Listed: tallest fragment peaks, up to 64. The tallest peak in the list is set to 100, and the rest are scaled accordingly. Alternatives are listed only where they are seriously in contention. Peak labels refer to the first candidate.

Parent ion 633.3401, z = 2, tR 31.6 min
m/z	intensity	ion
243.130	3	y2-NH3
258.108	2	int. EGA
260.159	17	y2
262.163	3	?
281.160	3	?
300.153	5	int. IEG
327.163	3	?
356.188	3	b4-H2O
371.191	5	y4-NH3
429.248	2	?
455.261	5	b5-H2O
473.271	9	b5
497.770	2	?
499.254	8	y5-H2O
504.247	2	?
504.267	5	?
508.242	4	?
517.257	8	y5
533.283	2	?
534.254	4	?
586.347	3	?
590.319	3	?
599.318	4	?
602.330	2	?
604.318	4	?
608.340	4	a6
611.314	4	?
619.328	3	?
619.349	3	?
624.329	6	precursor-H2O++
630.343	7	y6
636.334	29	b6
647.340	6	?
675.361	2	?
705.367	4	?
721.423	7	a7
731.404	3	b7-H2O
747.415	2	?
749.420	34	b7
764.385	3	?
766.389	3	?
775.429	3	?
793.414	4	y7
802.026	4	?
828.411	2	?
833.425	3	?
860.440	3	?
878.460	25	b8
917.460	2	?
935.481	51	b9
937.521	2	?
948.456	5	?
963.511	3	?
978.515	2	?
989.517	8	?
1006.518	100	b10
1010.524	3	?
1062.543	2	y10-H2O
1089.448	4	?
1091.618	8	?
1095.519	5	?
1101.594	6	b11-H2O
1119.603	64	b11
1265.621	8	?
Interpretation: KGSTVYIEGALQ, probability 99%
Modified residues: none
Backbone bonds with an ion: 7 of 11
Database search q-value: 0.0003

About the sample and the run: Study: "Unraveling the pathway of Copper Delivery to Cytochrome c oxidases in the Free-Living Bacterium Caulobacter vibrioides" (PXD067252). Sample source (organism): Caulobacter vibrioides NA1000. The sample was digested using trypsin. Measurements were performed with timsTOF Pro as the instrument.